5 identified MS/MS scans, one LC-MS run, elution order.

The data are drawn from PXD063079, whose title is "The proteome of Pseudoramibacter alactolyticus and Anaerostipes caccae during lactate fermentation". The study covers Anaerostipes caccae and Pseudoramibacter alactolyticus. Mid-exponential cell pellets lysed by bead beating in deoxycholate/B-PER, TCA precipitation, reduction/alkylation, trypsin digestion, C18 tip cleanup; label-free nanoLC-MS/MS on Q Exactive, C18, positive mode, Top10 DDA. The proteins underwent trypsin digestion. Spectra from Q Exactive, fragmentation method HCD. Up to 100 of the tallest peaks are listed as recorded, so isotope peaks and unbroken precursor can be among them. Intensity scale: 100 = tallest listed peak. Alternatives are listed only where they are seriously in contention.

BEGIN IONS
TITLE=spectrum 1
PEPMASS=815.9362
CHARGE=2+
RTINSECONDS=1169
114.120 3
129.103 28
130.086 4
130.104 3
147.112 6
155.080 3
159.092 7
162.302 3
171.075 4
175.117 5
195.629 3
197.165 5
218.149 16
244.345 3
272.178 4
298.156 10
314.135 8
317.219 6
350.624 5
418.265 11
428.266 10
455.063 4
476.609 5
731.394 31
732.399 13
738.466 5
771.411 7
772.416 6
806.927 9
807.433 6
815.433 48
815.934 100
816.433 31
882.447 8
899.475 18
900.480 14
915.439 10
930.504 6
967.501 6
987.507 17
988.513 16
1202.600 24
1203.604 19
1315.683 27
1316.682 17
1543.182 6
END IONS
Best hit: KWLSQGAQPTDTVAK selected as M+1 (confidence 0.99)
Annotated peaks:
y1-H2O	129.103
y1-NH3	130.086
y1-H2O isotope	130.104
y1	147.112
imm. W	159.092
y2	218.149
b2-NH3	298.156
int(PTD)	314.135
y3	317.219
y4	418.265
b3	428.266
y7	731.394
y7 isotope	732.399
b7	771.411
b7 isotope	772.416
precursor-NH3^2	806.927
precursor-NH3^2 isotope	807.433
precursor^2	815.433
precursor^2 isotope	815.934
precursor^2 2nd isotope	816.433
b8-NH3	882.447
b8	899.475
b8 isotope	900.480
y10	987.507
y10 isotope	988.513
y12	1202.600
y12 isotope	1203.604
y13	1315.683
y13 isotope	1316.682

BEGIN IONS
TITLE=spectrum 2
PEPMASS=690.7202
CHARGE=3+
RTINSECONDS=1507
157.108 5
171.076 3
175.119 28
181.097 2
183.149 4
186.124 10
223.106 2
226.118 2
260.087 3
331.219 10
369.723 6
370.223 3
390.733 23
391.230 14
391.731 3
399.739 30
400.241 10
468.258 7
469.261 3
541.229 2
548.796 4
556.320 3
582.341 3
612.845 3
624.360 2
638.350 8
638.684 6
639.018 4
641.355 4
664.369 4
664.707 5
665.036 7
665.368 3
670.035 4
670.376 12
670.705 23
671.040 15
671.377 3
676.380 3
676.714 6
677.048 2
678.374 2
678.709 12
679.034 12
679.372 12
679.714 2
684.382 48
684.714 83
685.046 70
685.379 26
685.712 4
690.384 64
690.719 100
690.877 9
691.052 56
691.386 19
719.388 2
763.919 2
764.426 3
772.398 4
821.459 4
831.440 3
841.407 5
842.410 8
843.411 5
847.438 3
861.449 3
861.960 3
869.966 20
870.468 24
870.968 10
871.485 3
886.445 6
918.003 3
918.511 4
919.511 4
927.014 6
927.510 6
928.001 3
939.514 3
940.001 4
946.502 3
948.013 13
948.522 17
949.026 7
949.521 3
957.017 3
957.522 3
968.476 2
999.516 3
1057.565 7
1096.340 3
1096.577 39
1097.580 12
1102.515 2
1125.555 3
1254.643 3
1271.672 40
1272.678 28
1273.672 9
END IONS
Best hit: RIGGATYQVPIDVRPDRR selected as M+1 (confidence 0.99)
Annotated peaks:
y1-H2O	157.108
y1	175.119
y2	331.219
y6-H2O^2	390.733
y6-NH3^2	391.230
y6-NH3^2 isotope	391.731
y6^2	399.739
y6^2 isotope	400.241
int(DVRP)	468.258
int(DVRP) isotope	469.261
b6	556.320
y17^3	638.350
y17^3 isotope	638.684
y17^3 2nd isotope	639.018
precursor-H2O^3	684.382
precursor-NH3^3	684.714
precursor-NH3^3 isotope	685.046
precursor-NH3^3 2nd isotope	685.379
precursor-NH3^3 3rd isotope	685.712
precursor^3	690.384
precursor^3 isotope	690.719
precursor^3 2nd isotope	691.052
a7	691.386
b7	719.388
b14^2	763.919
b14^2 isotope	764.426
b8	847.438
b16-NH3^2	861.449
b16^2	869.966
b16^2 isotope	870.468
b16^2 2nd isotope	870.968
a9	918.511
a9 isotope	919.511
b17-NH3^2	939.514
b9	946.502
b17^2	948.013
y17-NH3^2	948.522
y17-NH3^2 isotope	949.026
y17-NH3^2 2nd isotope	949.521
y17^2	957.017
y17^2 isotope	957.522
b12-NH3	1254.643
b12	1271.672
b12 isotope	1272.678
b12 2nd isotope	1273.672

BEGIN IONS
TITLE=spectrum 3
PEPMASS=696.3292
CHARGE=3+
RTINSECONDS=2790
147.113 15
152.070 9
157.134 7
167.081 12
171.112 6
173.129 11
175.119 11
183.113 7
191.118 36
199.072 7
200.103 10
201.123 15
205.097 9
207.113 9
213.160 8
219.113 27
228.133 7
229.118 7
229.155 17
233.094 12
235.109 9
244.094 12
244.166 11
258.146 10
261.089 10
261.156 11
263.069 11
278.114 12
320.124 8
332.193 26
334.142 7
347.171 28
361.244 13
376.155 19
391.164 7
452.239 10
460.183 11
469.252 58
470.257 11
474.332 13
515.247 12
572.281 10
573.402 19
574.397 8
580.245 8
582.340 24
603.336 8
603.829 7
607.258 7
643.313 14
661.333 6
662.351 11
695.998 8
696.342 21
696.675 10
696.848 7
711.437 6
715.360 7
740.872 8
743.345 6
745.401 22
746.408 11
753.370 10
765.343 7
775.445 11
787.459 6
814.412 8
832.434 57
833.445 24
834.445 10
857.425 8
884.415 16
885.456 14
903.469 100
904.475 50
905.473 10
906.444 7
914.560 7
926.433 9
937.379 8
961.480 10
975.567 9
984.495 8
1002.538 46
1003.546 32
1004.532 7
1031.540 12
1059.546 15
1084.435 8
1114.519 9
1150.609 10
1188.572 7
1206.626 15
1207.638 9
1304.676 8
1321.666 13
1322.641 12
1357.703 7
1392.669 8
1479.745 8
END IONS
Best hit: FAQMESADGFVASYIHAGGK selected as M+1 (confidence 0.99)
Annotated peaks:
y1	147.113
int(VA)	171.112
a2	191.118
int(AQ)	200.103
int(GF)	205.097
b2	219.113
int(ME-CO)	233.094
int(ADG)	244.094
int(VAS)	258.146
int(ME)	261.089
y3	261.156
int(DGF)	320.124
y4	332.193
b3	347.171
int(ADGF)	391.164
y9^2	452.239
y5	469.252
y5 isotope	470.257
y6	582.340
b5	607.258
y13^2	661.333
precursor^3	695.998
y7	745.401
y7 isotope	746.408
y8-H2O	814.412
y8	832.434
y9-H2O	885.456
y9	903.469
y9 isotope	904.475
y9 2nd isotope	905.473
b9	937.379
y10	1002.538
y10 isotope	1003.546
b10	1084.435
y12	1206.626
y12 isotope	1207.638
y13	1321.666
y15	1479.745

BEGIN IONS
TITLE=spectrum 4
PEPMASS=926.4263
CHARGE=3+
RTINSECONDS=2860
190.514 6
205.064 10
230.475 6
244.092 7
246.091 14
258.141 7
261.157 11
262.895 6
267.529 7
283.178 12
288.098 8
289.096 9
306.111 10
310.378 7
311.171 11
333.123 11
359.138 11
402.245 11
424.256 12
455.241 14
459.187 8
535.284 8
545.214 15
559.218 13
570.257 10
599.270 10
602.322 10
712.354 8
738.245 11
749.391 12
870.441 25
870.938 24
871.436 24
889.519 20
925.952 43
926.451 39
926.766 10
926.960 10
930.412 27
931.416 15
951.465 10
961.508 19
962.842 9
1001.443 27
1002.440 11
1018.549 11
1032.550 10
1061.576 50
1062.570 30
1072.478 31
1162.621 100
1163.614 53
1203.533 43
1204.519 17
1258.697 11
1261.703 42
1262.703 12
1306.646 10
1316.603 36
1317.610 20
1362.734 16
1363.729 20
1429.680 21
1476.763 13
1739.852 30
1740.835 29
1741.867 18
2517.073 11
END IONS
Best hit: GM(+15.99)TAAEATC(+57.02)QPGGVIIMAASC(+57.02)IDGHGGK selected as M+1 (confidence 0.90)
Annotated peaks:
b2	205.064
y3	261.157
b3-H2O	288.098
b3	306.111
int(PGGV)	311.171
int(ATC(+57.02))	333.123
b4-H2O	359.138
int(PGGVI)	424.256
y5	455.241
b6-H2O	559.218
y6	570.257
y18^2	870.441
y18^2 isotope	870.938
y18^2 2nd isotope	871.436
y9	930.412
y9 isotope	931.416
y10	1001.443
y10 isotope	1002.440
y11	1072.478
y12	1203.533
y13	1316.603
y13 isotope	1317.610
y14	1429.680
y18	1739.852

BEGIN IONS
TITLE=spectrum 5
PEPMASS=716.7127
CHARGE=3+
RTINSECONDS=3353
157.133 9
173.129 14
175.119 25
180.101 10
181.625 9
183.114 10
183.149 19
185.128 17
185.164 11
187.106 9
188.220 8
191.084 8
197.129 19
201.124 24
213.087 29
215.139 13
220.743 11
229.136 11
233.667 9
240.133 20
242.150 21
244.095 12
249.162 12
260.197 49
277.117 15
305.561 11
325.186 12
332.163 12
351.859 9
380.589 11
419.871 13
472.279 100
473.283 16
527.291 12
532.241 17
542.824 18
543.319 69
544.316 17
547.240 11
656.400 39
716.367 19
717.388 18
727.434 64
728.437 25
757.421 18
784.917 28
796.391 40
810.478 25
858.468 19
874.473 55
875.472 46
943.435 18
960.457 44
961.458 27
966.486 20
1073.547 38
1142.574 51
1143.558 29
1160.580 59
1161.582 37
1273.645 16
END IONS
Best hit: GNDQIRFELSIM(+15.99)ALAPDIK selected as M+1 (confidence 0.99)
Annotated peaks:
int(AL-CO)	157.133
int(LS-CO)	173.129
int(LS-H2O)	183.114
int(AL)	185.128
int(LS)	201.124
int(PD)	213.087
int(QI)	242.150
int(DQ)	244.095
y2	260.197
int(FE)	277.117
int(IM(+15.99)A)	332.163
y4	472.279
y4 isotope	473.283
y5	543.319
y6	656.400
y7	727.434
y7 isotope	728.437
y8-CH4SO	810.478
y15-NH3^2	858.468
y8	874.473
y8 isotope	875.472
b8-NH3	943.435
b8	960.457
b8 isotope	961.458
b9	1073.547
b10-H2O	1142.574
b10-NH3	1143.558
b10	1160.580
b10 isotope	1161.582
b11	1273.645